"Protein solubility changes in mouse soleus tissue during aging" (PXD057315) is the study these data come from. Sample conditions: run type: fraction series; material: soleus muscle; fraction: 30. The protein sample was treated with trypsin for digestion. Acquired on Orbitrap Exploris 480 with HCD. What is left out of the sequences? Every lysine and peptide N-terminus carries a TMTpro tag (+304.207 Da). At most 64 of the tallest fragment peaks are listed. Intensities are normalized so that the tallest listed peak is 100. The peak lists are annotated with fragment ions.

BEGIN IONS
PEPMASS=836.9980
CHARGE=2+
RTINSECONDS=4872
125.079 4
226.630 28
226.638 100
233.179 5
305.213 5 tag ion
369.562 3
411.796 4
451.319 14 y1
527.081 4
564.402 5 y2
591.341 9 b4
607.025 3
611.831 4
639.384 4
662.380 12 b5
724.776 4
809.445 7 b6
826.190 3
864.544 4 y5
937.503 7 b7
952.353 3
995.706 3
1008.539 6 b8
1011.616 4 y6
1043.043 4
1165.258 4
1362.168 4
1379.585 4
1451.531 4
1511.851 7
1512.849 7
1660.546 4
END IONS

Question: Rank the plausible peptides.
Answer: GGTAAFQATLK
Est. probability: 99%